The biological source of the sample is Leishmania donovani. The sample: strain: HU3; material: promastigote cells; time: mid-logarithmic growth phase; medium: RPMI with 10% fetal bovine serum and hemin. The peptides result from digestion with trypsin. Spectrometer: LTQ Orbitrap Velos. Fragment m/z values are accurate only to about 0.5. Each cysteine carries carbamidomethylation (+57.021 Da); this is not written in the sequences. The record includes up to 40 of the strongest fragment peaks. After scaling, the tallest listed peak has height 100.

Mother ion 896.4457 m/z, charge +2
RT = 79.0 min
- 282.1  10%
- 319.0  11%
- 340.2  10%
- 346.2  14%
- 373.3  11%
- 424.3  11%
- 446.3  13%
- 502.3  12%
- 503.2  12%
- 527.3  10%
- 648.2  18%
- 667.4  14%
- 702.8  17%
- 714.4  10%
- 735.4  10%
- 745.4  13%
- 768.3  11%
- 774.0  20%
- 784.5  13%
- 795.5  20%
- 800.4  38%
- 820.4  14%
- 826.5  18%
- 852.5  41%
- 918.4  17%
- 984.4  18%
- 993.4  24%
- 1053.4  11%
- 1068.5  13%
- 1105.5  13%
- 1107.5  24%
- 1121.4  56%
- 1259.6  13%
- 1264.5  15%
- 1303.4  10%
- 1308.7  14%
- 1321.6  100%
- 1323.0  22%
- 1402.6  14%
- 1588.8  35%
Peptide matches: {"AGQTITVHCTGYLADGK": 0.99}
Modifications: only the fixed ones; Chemical formula: C76H122N22O26S; Precursor error: +8.2 ppm; Backbone bonds with an ion: 8 of 16; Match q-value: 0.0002
Identified fragments: 1321.6 = y12, 1121.4 = y10, 1588.8 = b15, 648.2 = y6-18, 984.4 = y9, 1402.6 = b13, 503.2 = y5, 768.3 = y14^2, 319.0 = y3, 340.2 = b4-18